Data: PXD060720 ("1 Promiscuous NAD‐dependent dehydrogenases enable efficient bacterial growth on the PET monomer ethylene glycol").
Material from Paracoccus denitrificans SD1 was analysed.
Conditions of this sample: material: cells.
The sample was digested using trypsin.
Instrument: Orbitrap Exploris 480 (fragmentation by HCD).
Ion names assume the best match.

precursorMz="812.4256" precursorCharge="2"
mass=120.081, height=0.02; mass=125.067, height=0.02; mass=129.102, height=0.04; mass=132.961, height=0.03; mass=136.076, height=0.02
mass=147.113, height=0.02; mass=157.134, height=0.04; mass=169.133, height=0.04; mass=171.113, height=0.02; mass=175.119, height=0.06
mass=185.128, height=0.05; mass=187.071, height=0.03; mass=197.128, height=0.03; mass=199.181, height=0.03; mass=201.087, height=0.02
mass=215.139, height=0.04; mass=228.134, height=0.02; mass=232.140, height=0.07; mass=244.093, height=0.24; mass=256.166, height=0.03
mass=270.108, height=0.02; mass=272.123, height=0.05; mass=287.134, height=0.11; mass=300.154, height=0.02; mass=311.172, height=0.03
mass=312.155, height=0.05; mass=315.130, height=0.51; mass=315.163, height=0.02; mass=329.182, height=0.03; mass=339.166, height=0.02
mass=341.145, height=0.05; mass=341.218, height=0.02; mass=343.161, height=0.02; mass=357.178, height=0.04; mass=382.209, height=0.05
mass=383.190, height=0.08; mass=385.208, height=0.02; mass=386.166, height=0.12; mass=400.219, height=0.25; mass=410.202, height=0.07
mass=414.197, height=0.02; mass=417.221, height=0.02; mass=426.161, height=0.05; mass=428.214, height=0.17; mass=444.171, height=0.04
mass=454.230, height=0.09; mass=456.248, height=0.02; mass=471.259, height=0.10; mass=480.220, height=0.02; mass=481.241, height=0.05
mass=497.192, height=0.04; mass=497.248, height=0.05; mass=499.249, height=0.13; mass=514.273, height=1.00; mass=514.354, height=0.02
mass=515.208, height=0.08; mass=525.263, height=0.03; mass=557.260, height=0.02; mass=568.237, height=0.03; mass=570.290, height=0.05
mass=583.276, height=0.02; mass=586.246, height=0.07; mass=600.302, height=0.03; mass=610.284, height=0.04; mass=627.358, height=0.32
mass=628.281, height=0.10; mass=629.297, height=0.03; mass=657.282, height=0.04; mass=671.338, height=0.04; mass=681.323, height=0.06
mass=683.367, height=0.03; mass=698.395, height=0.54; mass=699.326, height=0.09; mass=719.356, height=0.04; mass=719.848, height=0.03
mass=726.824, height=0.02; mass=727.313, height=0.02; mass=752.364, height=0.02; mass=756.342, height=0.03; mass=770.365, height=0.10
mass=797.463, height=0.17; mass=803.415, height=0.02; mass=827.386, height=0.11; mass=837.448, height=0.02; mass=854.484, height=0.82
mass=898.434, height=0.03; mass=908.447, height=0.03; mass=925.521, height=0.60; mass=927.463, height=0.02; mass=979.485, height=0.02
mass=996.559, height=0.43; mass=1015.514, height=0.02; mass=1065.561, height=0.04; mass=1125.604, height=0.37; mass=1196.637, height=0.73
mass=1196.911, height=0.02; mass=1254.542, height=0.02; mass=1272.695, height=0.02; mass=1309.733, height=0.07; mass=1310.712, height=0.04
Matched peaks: y5 (514.273); y9 (854.484); y13 (1196.637); y10 (925.521); y7 (698.395); b4 (315.130); y11 (996.559); y12 (1125.604); y6 (627.358); a5 (400.219); b3 (244.093); y8 (797.463); b5 (428.214); b6 (499.249); a4 (287.134); b10 (827.386); b9 (770.365); a6 (471.259); b8 (699.326); y14 (1309.733); b5-H2O (410.202); y2 (232.140); y1 (175.119); b8-H2O (681.323); internal AI (185.128); y5-NH3 (497.248); b6-H2O (481.241); internal AEA (272.123); b7-H2O (610.284); internal GDAI (357.178); a8 (671.338); internal AI-CO (157.134); internal DA (187.071); b11-H2O (908.447); internal AIA (256.166); internal AE (201.087); internal GVAL (341.218); b9-H2O (752.364); p-H2O++ (803.415); internal VA (171.113); internal AGV (228.134); internal AEAA (343.161); internal DAI (300.154); y4 (417.221); b12-H2O (979.485); internal AIAE (385.208); y9-NH3 (837.448)
Peptide call: AGDAIAEAAGVALPGQGR
Confidence: 99%
Modifications: none; Source protein: Sarcosine oxidase, gamma subunit (Pden_0516, A1AZD4); Order not fixed by the main ion series: A1-D3, G15-Q16